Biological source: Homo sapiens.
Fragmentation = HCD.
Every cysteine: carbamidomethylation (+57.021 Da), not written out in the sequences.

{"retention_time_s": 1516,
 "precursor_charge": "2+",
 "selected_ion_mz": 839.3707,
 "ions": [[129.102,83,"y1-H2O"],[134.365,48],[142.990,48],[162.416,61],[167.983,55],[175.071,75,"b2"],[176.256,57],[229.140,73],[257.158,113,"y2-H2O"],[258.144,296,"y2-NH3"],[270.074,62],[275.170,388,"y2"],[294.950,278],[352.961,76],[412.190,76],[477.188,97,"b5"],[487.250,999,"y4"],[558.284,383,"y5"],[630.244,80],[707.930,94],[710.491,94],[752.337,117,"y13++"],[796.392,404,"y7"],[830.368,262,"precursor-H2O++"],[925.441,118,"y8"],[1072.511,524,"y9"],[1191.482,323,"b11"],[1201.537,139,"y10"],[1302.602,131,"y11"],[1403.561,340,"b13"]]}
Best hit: SSSNTEFETHAPDQK
Estimated confidence: high
Calculated monoisotopic mass: 1676.7278 Da
Cleavages seen: 9 of 14
Protein match: Partitioning defective 6 homolog beta (PARD6B, Q9BYG5)
Location: 347-361
Protein's organism: Homo sapiens
Measured neutral mass: 1676.727 Da
Residues the ladder does not order: S3-N4, T9-H10, P12-D13, Q14-K15